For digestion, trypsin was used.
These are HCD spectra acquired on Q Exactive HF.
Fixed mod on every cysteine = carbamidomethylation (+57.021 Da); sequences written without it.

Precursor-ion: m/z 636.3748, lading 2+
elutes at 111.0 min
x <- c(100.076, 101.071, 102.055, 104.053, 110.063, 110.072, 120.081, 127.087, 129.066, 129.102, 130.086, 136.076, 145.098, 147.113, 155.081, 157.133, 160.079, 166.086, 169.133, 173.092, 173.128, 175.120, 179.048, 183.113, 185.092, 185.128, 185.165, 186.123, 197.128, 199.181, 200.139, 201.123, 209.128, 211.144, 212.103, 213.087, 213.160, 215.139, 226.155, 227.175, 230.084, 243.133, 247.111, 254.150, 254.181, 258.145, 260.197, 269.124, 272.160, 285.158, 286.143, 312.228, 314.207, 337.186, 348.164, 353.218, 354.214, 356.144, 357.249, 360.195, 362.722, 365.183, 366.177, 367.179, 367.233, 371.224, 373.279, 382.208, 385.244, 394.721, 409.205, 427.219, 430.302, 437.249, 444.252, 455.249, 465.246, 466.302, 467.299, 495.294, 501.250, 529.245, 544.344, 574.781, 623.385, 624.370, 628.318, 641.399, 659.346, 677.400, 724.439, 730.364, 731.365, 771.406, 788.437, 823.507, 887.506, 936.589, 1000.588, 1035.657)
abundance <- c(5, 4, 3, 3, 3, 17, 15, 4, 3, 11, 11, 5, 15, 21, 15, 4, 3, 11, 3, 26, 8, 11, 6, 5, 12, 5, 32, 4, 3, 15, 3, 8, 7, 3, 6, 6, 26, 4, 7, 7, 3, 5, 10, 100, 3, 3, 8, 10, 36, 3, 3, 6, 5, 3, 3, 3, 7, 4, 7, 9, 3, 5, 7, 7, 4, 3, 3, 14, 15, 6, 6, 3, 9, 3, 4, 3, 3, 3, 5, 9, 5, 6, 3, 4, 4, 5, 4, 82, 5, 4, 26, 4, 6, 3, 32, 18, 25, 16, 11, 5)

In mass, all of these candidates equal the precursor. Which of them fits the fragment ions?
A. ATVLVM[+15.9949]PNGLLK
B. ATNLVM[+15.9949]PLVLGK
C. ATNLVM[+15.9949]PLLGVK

The peptide is ATVLVM[+15.9949]PNGLLK (A). Matched ions (b and y): 14 for A, 2 for B and 2 for C.

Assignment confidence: very strong, 99%
Fragment ions:
y1 147.11
y2 260.20
y3 373.28
y4 430.30
y5 544.34
y6 641.40
y7 788.44
y7 2+ 394.72
y8 887.51
y8 2+ 444.25
y9 1000.59
b2 173.09
b3 272.16
b4 385.24
y1-H2O 129.10
y1-NH3 130.09
y6-NH3 624.37
y7-CH4SO 724.44
y7-NH3 771.41
y7-CH4SO 2+ 362.72
y8-CH4SO 823.51
y9-CH4SO 936.59
y10-CH4SO 1035.66
b2-H2O 155.08
b3-H2O 254.15
b4-H2O 367.23
b5-H2O 466.30
a2 145.10
a4 357.25
int(TV-CO) 173.13
int(TV-H2O) 183.11
int(VL-CO) 185.17
int(LL-CO) 199.18
int(TV) 201.12
int(PN) 212.10
int(VL) 213.16
int(LL) 227.18
int(VM[+15.9949]) 247.11
int(PNG) 269.12
int(NGL) 285.16
int(VLV) 312.23
int(TVL) 314.21
int(LVM[+15.9949]) 360.20
int(PNGL) 382.21
int(PNGLL) 495.29
Imm-M 104.05